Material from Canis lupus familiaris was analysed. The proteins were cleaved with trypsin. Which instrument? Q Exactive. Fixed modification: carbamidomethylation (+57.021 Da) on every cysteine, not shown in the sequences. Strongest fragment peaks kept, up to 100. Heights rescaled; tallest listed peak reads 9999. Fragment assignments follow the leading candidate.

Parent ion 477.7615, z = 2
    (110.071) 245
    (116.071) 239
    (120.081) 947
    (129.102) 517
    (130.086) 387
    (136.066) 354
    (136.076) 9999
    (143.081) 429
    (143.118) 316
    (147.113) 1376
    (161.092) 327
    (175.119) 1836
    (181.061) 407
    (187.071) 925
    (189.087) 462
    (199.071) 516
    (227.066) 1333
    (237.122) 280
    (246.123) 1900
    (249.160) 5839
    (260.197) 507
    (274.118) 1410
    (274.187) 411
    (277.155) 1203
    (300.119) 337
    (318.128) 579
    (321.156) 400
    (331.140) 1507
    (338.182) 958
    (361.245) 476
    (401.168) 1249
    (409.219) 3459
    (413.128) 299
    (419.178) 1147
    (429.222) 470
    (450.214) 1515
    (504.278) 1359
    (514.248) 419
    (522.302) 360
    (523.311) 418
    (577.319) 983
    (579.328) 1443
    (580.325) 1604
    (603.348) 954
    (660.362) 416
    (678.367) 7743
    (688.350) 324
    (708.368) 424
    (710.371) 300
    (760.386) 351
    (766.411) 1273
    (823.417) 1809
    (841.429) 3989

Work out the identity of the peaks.
147.113 is y1 | 260.197 is y2 | 361.245 is y3 | 577.319 is y5 | 678.367 is y6 | 841.429 is y7 | 277.155 is b2 | 129.102 is y1-18 | 130.086 is y1-17 | 660.362 is y6-18 | 823.417 is y7-18 | 249.160 is a2 | 161.092 is internal-TS-28 | 189.087 is internal-TS | 300.119 is internal-TSE-18 | 318.128 is internal-TSE | 419.178 is internal-TSET | 136.076 is Y immonium

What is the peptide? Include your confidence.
{"IYTSETIK": "almost certain"}

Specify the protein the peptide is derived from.
Unconventional myosin-VI (MYO6, A0A8C0MV85), residues 106 to 113.